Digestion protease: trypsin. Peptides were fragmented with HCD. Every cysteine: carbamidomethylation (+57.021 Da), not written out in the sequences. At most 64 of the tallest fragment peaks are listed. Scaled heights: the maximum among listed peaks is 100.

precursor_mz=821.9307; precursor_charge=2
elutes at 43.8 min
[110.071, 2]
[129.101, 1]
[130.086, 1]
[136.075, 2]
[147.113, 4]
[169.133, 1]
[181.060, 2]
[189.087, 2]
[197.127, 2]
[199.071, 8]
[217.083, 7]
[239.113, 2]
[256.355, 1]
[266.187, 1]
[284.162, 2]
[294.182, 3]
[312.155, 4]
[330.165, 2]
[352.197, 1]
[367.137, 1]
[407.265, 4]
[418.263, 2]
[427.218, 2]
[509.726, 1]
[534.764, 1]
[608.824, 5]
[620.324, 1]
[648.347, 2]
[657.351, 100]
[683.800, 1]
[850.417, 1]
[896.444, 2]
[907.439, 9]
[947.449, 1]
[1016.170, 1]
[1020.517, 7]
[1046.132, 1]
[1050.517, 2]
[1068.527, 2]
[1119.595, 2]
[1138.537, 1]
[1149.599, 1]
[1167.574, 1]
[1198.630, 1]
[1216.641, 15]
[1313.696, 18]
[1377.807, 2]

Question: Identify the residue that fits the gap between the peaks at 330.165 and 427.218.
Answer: The gap comes to 97.053. The residue that fits is proline (P), residue mass 97.053.

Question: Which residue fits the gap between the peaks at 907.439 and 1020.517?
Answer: They sit 113.078 apart, and that matches leucine or isoleucine (L/I) (residue mass 113.084).

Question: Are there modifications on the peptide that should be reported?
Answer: Yes. Modification(s): acetylation on the N-terminus.

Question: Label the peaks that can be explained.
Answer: {"y1 +K": 147.113, "y4 +ATV": 418.263, "y6 +SD": 620.324, "y8 +TE": 850.417, "y9 +G": 907.439, "y10 +L": 1020.517, "y11 +V": 1119.595, "y12 +P": 1216.641, "y12 2+": 608.824, "y13 +P": 1313.696, "y13 2+": 657.351, "b2 +[+42.0106]-SS": 217.083, "b3 +L": 330.165, "b4 +P": 427.218, "y1-H2O": 129.101, "y1-NH3": 130.086, "y12-H2O": 1198.630, "y13-H2O 2+": 648.347, "b2-H2O": 199.071, "b3-H2O": 312.155, "a2": 189.087, "PV-CO internal": 169.133, "PV internal": 197.127, "PPV internal": 294.182, "LPPV internal": 407.265}

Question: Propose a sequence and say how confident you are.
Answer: [+42.0106]-SSLPPVLGTESDATVK
Posterior probability: 0.99
Close rivals: none close

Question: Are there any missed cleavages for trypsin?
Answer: Count: 0.

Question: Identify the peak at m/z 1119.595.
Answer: m/z 1119.595: y11, the last 11 residues (VLGTESDATVK), charge 1+.

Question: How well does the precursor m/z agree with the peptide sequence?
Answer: From the calculated m/z, 821.9303, an error of +0.4 ppm follows.

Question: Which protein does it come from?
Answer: Myosin light chain kinase, smooth muscle (MYLK, Q15746), residues 1208 to 1223.